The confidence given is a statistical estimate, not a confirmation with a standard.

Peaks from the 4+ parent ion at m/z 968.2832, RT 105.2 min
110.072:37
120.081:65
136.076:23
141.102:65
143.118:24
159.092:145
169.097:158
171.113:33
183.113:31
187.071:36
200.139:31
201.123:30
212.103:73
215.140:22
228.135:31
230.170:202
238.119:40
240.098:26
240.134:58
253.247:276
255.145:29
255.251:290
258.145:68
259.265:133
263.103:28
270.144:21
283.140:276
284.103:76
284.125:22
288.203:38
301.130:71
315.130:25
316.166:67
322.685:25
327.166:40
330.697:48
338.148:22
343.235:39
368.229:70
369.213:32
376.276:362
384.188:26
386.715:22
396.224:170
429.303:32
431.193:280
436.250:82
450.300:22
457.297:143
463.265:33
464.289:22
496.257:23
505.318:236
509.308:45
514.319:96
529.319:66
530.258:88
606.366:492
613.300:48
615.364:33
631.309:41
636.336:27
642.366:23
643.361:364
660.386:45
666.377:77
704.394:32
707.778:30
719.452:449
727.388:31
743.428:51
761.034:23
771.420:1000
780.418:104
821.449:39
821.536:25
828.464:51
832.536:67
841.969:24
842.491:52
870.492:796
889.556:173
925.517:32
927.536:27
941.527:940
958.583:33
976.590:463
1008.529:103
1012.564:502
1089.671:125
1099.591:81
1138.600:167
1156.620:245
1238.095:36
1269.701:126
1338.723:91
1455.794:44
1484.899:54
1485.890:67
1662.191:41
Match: [TMT6plex]-GGLGEQVAASGISVWNPAFDVTPANLISGIITEK[TMT6plex]
Confidence in the match: almost certain, 99%
Other candidates: none found
PTMs: a TMT 6/10/11-plex tag on the N-terminus and a TMT 6/10/11-plex tag on K34
Calculated monoisotopic mass: 3869.0980 Da
Protein's organism: Pisum sativum
Observed mass: 3869.104 Da
Stretches of unproven order: G1-L3, S13-V14, W15-T22, P23-L26
Labelled peaks: 376.276 [y1], 505.318 [y2], 606.366 [y3], 719.452 [y4], 832.536 [y5], 889.556 [y6], 976.590 [y7], 1089.671 [y8], 1484.899 [y12], 457.297 [b3], 514.319 [b4], 643.361 [b5], 771.420 [b6], 870.492 [b7], 941.527 [b8], 1012.564 [b9], 1099.591 [b10], 1156.620 [b11], 1269.701 [b12], 1455.794 [b14], 958.583 [y7-H2O], 1138.600 [b11-H2O], 1338.723 [b13-H2O], 429.303 [a3], 615.364 [a5], 743.428 [a6], 842.491 [a7], 141.102 [PA-CO internal], 143.118 [GL-CO internal], 169.097 [PA internal], 171.113 [GL internal], 183.113 [IS-H2O internal], 187.071 [GE internal], 200.139 [QV-CO internal], 201.123 [IS internal], 212.103 [NP internal], 215.140 [IT internal], 228.135 [QV internal], 240.134 [SGI-H2O internal], 258.145 [SGI internal], 263.103 [FD internal], 270.144 [TPA internal], 283.140 [NPA internal], 301.130 [WN internal], 315.130 [GEQ internal], 316.166 [PAF internal], 369.213 [VTPA internal], 384.188 [TPAN internal], 396.224 [PANL internal], 431.193 [PAFD internal], 509.308 [PANLI internal], 530.258 [PAFDV internal], 631.309 [PAFDVT internal], 120.081 [imm. F], 159.092 [imm. W], 230.170 [tag ion]

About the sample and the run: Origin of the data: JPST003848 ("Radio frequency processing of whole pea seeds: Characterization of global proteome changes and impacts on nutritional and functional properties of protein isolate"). Sample from Lathyrus oleraceus subsp. oleraceus. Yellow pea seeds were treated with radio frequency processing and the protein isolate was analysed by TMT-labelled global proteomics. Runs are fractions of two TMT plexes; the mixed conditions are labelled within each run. Recorded for this sample: material: seed protein isolate. Digestion enzyme: trypsin. Spectrometer: Q Exactive.